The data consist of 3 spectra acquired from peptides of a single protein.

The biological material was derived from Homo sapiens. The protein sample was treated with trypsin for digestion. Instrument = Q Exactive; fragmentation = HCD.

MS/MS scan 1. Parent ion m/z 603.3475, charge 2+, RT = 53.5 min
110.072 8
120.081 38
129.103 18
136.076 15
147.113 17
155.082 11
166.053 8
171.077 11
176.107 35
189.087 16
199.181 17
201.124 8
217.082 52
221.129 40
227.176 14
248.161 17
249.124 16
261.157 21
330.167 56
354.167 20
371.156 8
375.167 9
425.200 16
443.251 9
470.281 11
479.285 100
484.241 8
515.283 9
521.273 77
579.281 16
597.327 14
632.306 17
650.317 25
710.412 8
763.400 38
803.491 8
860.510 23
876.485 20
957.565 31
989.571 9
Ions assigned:
mz,ion
120.08,immonium F
129.10,y1-H2O
147.11,y1
221.13,a2
248.16,y2
249.12,b2
330.17,int. SEL
371.16,int. PGSE
443.25,int. SELL
470.28,y9-H2O^2
479.29,y9^2
484.24,int. PGSEL
597.33,int. PGSELL
803.49,y7
860.51,y8
957.57,y9
Proposed peptide: FTPGSELLITK
Confidence: firm
Runners-up: none in contention

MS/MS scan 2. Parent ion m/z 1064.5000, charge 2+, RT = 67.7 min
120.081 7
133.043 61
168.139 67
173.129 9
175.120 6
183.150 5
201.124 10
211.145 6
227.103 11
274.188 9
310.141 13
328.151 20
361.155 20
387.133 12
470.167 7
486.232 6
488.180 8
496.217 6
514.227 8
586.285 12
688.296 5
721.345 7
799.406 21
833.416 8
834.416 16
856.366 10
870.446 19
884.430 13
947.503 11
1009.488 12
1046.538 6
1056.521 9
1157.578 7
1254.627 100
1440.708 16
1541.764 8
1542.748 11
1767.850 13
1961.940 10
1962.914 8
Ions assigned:
mz,ion
133.04,immonium C(cam)
173.13,a2
201.12,b2
227.10,int. PE
310.14,int. PET-H2O
328.15,int. PET
361.16,b3
387.13,int. C[Carbamidomethyl]PE
488.18,int. C[Carbamidomethyl]PET
586.29,y6
688.30,b6
799.41,y8
856.37,b7-H2O
870.45,y9
884.43,b15^2
1056.52,y10
1157.58,y11
1254.63,y12
1440.71,y13
1541.76,y14
1767.85,b15
Proposed peptide: SLC[Carbamidomethyl]PETWPTWAGRPQDGVA
Confidence: firm
Runners-up: none in contention

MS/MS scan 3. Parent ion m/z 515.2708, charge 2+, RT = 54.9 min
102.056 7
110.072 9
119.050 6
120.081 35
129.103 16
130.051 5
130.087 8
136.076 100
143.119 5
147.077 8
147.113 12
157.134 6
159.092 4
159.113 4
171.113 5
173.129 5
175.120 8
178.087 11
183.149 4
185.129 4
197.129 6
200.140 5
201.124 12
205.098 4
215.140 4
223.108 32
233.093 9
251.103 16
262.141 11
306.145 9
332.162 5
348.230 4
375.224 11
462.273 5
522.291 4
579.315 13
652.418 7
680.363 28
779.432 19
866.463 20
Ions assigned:
mz,ion
120.08,immonium F
129.10,y1-H2O
130.09,y1-NH3
136.08,immonium Y
147.11,y1
173.13,int. VT-CO
201.12,int. VT
205.10,int. GF
223.11,a2
233.09,b2-H2O
251.10,b2
262.14,y2
306.15,int. TGF
332.16,b3-H2O
375.22,y3
522.29,y4
579.32,y5
680.36,y6
779.43,y7
866.46,y8
Proposed peptide: YSVTGFLDK
Confidence: firm
Runners-up: none in contention

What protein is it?
Unconventional myosin-Ic (MYO1C, O00159).

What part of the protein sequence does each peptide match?
YSVTGFLDK (553-561), SLCPETWPTWAGRPQDGVA (677-695), FTPGSELLITK (1037-1047).

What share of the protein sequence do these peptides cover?
4%, that is 39 of 1063 residues.